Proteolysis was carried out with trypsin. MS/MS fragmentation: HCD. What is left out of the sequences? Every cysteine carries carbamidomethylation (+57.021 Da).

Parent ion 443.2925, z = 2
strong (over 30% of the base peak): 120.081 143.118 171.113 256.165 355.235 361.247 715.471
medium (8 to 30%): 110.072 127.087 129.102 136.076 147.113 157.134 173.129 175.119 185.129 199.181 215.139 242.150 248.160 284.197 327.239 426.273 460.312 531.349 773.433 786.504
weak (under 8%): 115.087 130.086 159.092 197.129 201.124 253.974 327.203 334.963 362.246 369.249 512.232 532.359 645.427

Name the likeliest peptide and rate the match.
1. VAAIAVLTK - 0.99

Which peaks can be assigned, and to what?
m/z 147.113: y1
m/z 248.160: y2
m/z 361.247: y3
m/z 460.312: y4
m/z 531.349: y5
m/z 715.471: y7
m/z 786.504: y8
m/z 171.113: b2
m/z 242.150: b3
m/z 355.235: b4
m/z 426.273: b5
m/z 129.102: y1-H2O
m/z 130.086: y1-NH3
m/z 143.118: a2
m/z 327.239: a4
m/z 157.134: int. AI-CO
m/z 185.129: int. AI
m/z 197.129: int. LT-H2O
m/z 215.139: int. LT
m/z 256.165: int. AAI
m/z 284.197: int. IAV
m/z 327.203: int. AAIA